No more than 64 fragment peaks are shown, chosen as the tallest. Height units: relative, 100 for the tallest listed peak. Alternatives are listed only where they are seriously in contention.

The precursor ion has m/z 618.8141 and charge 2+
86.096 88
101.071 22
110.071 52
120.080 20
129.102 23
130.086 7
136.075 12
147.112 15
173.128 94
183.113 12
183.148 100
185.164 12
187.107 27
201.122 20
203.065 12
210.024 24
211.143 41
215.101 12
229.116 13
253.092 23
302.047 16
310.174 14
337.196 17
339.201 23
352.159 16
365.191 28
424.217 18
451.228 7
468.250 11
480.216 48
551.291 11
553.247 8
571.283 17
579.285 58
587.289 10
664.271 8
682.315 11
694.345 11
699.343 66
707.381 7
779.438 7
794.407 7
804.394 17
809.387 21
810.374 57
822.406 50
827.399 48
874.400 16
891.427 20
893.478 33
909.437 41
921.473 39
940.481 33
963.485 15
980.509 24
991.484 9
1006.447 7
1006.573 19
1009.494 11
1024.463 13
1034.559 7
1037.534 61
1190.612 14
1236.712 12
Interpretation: DLSATGLQMSTL
How sure: toss-up, 55%
Alternative assignments: AQDVVSNVNYK - long shot, 10%; other - long shot, 35%
More than one sequence is compatible with the scan.
Measured neutral mass: 1235.614 Da
Ions assigned for the first candidate:
86.096 immonium L/I
101.071 immonium Q
201.122 a(2)+
229.116 b(2)+
451.228 y(4)+
579.285 y(5)+
921.473 y(9)+
991.484 y(10)-NH3+

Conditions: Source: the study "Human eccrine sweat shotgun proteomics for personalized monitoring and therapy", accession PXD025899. The biological source of the sample is Homo sapiens. Conditions of this sample: material: eccrine sweat; clinical group: healthy. Enzyme used for proteolysis: trypsin. Data acquired on Q Exactive Plus. Note that fragments of known charge are reported as if singly charged.